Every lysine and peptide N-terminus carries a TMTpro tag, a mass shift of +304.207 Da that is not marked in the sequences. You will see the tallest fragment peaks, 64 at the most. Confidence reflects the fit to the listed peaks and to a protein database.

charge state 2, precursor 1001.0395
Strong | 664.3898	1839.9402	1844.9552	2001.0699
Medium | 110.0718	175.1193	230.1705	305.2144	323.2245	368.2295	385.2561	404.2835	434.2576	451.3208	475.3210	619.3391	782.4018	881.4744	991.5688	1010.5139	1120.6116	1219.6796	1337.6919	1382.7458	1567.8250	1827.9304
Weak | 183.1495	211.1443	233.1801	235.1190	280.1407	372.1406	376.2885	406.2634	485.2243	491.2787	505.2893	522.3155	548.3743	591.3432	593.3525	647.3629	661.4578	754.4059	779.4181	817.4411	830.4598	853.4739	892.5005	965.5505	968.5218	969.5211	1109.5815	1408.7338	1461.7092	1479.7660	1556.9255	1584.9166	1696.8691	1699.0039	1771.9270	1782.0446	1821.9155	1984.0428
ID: EGQYVEVLDAAHPLR
Certainty: very high
Close rivals: none
Mods: only the fixed ones
Bond coverage: 13 of 14
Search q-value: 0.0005
Source protein: Obscurin (OBSCN, Q5VST9)
Position in protein: 5625-5639
Measured neutral mass: 2000.064 Da
Fragment matches: 110.0718: immonium H; 175.1193: y1; 183.1495: int(PL-CO); 211.1443: int(PL); 235.1190: int(HP); 280.1407: int(AAH); 305.2144: whole tag; 368.2295: y3-NH3; 385.2561: y3; 406.2634: a1; 434.2576: b1; 491.2787: b2; 505.2893: y4-NH3; 522.3155: y4; 591.3432: a3; 593.3525: y5; 619.3391: b3; 647.3629: y6-NH3; 664.3898: y6; 754.4059: a4; 779.4181: y7; 782.4018: b4; 853.4739: a5; 881.4744: b5; 892.5005: y8; 991.5688: y9; 1010.5139: b6; 1109.5815: b7; 1120.6116: y10; 1219.6796: y11; 1337.6919: b9; 1382.7458: y12; 1408.7338: b10; 1479.7660: b11; 1567.8250: y14; 2001.0699: precursor

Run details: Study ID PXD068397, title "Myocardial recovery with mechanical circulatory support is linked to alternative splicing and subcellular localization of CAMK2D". Biological source: Homo sapiens. Peptides were produced with trypsin as the protease. The experiment used Q Exactive HF-X as its mass spectrometer. Processing: isotope clusters collapsed and converted to charge 1; other peaks left as measured.